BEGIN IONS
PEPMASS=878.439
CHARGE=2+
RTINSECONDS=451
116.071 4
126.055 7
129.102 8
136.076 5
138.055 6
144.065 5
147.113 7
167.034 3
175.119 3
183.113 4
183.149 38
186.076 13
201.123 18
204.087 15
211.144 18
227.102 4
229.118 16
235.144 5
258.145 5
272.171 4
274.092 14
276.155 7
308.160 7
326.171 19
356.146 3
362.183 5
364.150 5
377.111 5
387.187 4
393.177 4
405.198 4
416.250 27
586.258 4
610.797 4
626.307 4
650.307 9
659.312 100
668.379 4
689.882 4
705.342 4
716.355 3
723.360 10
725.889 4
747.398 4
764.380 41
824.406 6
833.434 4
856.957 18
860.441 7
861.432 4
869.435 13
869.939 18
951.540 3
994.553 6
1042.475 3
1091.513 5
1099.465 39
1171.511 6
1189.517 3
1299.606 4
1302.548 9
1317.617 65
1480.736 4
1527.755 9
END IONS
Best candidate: EVPIPEEEKKD(+57.02)EEK, weak; or EVPIPEEEKK(+57.02)DEEK, very weak
Same sequence; the site is what is uncertain.
Observed mass: 1754.863 Da
Identified fragments for the leading candidate:
mz,ion
129.10,y1-18
147.11,y1
183.15,int. PI-28
201.12,a2
211.14,int. PI
227.10,int. PE
229.12,b2
258.15,y2-18
276.16,y2
308.16,b3-18
326.17,b3
356.15,int. PEE
387.19,y3-18
405.20,y3
650.31,y10-18^2
659.31,y10^2
705.34,y5
764.38,y12^2
833.43,y6
869.44,precursor-18^2
869.94,precursor-18^2 M+1
1091.51,y8
1299.61,y10-18
1317.62,y10
1527.76,y12

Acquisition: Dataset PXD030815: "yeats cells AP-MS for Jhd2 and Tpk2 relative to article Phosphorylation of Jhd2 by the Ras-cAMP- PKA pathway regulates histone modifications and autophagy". Source organism: Saccharomyces cerevisiae. Experimental condition: material: affinity-purified protein complexes from cell lysate; medium: YPD rich medium; time: grown to OD600 1.0; extract: anti-FLAG or IgG bead affinity purification, on-bead trypsin digest. Digestion: trypsin. Tandem mass spectra were obtained on Q Exactive HF by means of HCD fragmentation.